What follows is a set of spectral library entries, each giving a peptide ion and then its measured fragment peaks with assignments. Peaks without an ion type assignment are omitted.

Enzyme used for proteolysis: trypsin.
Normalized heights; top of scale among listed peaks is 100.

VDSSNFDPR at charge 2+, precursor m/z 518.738
120.082 7 imm. F
157.109 4 y1-H2O
158.092 6 y1-NH3
175.119 47 y1
187.108 10 a2
215.103 12 b2
254.159 2 y2-H2O
255.144 7 y2-NH3
272.172 100 y2
648.315 2 y5
822.373 7 y7
Posterior probability: 90%

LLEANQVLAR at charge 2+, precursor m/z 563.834
175.119 41 y1
185.128 6 LA internal
199.181 100 a2
215.140 12 LE-CO internal
227.175 39 b2
243.110 7 NQ internal
243.133 11 LE internal
246.156 10 y2
314.144 7 ANQ internal
356.217 8 b3
359.241 20 y3
458.305 7 y4
586.367 13 y5
683.386 7 y6-NH3
700.409 18 y6
771.445 40 y7
883.468 8 y8-NH3
900.489 93 y8
Posterior probability: 99%

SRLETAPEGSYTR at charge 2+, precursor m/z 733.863
136.076 75 imm. Y
155.081 18 TA-H2O internal
158.092 21 y1-NH3
173.093 5 TA internal
175.119 100 y1
227.114 96 b2-NH3
231.097 10 ET internal
243.134 8 LE internal
244.140 31 b2
259.140 35 y2-NH3
276.166 7 y2
284.125 10 PEG internal
340.196 18 b3-NH3
357.225 10 b3
371.156 6 PEGS internal
405.192 10 y7²⁺
422.203 10 y3-NH3
469.243 8 b4-NH3
486.266 45 b4
583.284 52 y5
587.310 13 b5
640.331 6 b6-H2O
658.356 40 b6
695.301 17 y6-NH3
724.859 49 parent-H2O²⁺
792.358 9 y7-NH3
809.379 94 y7
856.452 16 a8
880.417 37 y8
884.445 41 b8
941.475 14 b9
981.461 69 y9
1000.500 10 a10
1010.490 14 b10-H2O
1028.484 26 b10
1092.507 9 y10-H2O
1110.498 32 y10
1163.568 17 a11
1191.560 18 b11
1223.592 53 y11
1264.611 17 a12
1274.605 10 b12-H2O
1292.619 8 b12
1293.625 9 b12+i
Posterior probability: 99%

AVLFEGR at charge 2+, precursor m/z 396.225
120.081 26 imm. F
143.118 100 a2
158.092 8 y1-NH3
171.113 37 b2
175.119 19 y1
215.114 6 y2-NH3
232.140 42 y2
233.165 20 LF-CO internal
249.124 4 FE-CO internal
261.160 7 LF internal
277.119 4 FE internal
344.159 3 y3-NH3
361.183 25 y3
390.202 3 LFE internal
491.223 4 y4-NH3
508.253 59 y4
604.313 8 y5-NH3
621.335 84 y5
Posterior probability: 98%

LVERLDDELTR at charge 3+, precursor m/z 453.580
157.108 3 y1-H2O
158.092 11 y1-NH3
175.119 50 y1
185.165 64 a2
187.144 3 LT-CO internal
197.129 2 LT-H2O internal
201.124 7 VE-CO internal
213.160 10 b2
215.139 3 LT internal
229.117 4 VE internal
259.140 12 y2-NH3
276.166 12 y2
286.150 5 ER internal
371.242 2 y3-H2O
372.225 2 y3-NH3
385.216 6 VER internal
389.250 21 y3
498.304 2 b4
500.758 6 y8-NH3²⁺
509.270 26 y8²⁺
514.263 11 ERLD internal
518.293 28 y4
564.785 21 y9-H2O²⁺
573.791 100 y9²⁺
614.323 9 y10-H2O²⁺
623.325 94 y10²⁺
633.320 19 y5
748.345 14 y6
841.445 4 b7
843.419 4 y7-H2O
861.431 14 y7
970.480 5 b8
1000.509 3 y8-NH3
Posterior probability: 99%